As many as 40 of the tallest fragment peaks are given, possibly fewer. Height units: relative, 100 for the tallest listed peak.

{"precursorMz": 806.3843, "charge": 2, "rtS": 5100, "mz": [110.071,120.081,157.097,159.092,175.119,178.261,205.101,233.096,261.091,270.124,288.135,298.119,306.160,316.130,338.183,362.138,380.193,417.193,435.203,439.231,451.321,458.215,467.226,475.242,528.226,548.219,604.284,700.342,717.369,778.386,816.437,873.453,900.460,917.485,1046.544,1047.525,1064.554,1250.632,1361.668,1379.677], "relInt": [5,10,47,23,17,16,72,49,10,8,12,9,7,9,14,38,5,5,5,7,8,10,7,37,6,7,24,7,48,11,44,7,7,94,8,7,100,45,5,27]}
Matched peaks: 175.119 -> y1, 338.183 -> y2, 475.242 -> y3, 604.284 -> y4, 717.369 -> y5, 816.437 -> y6, 917.485 -> y7, 1064.554 -> y8, 1250.632 -> y9, 1379.677 -> y10, 233.096 -> b2, 362.138 -> b3, 548.219 -> b4, 458.215 -> y3-NH3, 700.342 -> y5-NH3, 900.460 -> y7-NH3, 1046.544 -> y8-H2O, 1047.525 -> y8-NH3, 1361.668 -> y10-H2O, 205.101 -> a2, 261.091 -> internal ME, 288.135 -> internal EW-CO, 298.119 -> internal EW-H2O, 316.130 -> internal EW, 380.193 -> internal LEH, 417.193 -> internal WFT-H2O, 435.203 -> internal WFT, 110.071 -> imm H, 120.081 -> imm F, 159.092 -> imm W
Top hit: TMEWFTVLEHYR
Confidence: high
Not ruled out: none close
Modified residues: none
Calculated monoisotopic mass: 1610.7551 Da
Mass error: -0.7 ppm
Share of listed intensity explained: 86%
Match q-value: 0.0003
Source protein: Myosin-binding protein C, cardiac-type (Mybpc3, O70468)
Measured neutral mass: 1610.754 Da

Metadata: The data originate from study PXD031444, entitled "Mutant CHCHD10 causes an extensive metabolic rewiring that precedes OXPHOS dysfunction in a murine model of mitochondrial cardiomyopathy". The sample analysed here came from Mus musculus. Sample conditions: material: heart. The peptides come from proteins digested with trypsin. Note that the data were acquired on Orbitrap Fusion Lumos with HCD fragmentation.